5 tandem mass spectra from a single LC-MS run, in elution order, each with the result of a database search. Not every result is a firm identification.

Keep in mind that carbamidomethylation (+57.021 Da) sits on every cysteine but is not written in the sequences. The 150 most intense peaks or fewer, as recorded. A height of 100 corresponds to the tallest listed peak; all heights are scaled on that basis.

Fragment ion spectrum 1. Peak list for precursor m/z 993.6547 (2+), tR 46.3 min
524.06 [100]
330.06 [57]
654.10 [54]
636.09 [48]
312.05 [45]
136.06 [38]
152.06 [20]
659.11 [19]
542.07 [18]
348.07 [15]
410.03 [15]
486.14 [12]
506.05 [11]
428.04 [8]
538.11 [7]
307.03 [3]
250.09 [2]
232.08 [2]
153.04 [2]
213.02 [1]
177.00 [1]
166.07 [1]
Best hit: unidentified
Measured neutral mass: 1985.295 Da

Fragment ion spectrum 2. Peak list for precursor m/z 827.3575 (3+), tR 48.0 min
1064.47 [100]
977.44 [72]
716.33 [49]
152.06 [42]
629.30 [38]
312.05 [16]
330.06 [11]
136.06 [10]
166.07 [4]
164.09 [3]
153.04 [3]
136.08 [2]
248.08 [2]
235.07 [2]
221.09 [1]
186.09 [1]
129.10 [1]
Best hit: QDHPSSMGVYGQESGGFSGPGENR
Confidence: about even, 60%
Measured neutral mass: 2479.051 Da
Fragment annotation: 136.08 -> imm(Y) | 186.09 -> internal-GQ | 221.09 -> internal-YG | 629.30 -> y6+ | 716.33 -> y7+ | 977.44 -> y10+ | 1064.47 -> y11+

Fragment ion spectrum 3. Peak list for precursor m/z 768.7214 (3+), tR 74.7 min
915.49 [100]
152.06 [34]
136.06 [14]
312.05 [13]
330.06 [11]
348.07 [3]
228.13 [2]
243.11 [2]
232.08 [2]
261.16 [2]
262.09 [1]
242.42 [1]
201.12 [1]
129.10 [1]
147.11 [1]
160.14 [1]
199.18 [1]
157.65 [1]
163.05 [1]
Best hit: TCSVESLSAINQVEALNNLNK
Confidence: about even, 60%
Measured neutral mass: 2303.142 Da
Fragment annotation: 129.10 -> y1-H2O+ | 147.11 -> y1+ | 201.12 -> internal-SL | 243.11 -> internal-NQ | 261.16 -> y2+ | 262.09 -> b2+ | 915.49 -> y8+

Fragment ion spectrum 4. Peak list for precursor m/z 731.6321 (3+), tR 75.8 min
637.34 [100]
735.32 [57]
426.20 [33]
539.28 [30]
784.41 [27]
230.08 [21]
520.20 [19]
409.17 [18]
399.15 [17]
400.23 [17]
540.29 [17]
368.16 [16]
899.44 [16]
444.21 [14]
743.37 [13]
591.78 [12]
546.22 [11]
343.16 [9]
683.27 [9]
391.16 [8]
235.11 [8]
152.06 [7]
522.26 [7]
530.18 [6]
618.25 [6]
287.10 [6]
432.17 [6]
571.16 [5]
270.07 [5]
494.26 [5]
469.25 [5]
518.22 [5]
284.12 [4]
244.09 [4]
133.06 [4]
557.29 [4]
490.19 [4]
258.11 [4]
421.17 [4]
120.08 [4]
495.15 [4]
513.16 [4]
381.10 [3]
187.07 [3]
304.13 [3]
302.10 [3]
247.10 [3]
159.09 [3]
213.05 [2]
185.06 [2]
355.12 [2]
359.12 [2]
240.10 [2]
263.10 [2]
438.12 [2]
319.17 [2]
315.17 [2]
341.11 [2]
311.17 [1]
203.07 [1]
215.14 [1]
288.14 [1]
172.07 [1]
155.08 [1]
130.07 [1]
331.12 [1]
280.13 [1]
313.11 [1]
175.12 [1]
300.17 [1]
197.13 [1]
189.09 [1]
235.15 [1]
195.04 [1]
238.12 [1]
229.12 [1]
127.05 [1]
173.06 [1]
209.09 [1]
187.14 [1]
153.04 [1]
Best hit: none found
Measured neutral mass: 2191.874 Da

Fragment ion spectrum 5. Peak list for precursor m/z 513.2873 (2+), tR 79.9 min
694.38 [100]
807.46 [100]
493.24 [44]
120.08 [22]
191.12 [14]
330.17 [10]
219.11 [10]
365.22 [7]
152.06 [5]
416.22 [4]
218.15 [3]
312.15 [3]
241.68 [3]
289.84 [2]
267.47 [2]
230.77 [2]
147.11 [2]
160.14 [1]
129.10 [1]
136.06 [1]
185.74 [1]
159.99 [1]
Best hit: FAISELFAK
Confidence: highly likely, 90%
Mods: none; Measured neutral mass: 1024.560 Da
Fragment annotation: 120.08 -> imm(F) | 129.10 -> y1-H2O+ | 147.11 -> y1+ | 191.12 -> a2+ | 218.15 -> y2+ | 219.11 -> b2+ | 312.15 -> internal-ISE-H2O | 330.17 -> internal-ISE | 365.22 -> y3+ | 694.38 -> y6+ | 807.46 -> y7+

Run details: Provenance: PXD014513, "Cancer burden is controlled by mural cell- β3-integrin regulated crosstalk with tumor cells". Origin (species): Mus musculus. The sample: extract: TiO2 phosphopeptide enrichment. The proteins had been digested by trypsin. Acquired on Q Exactive Plus.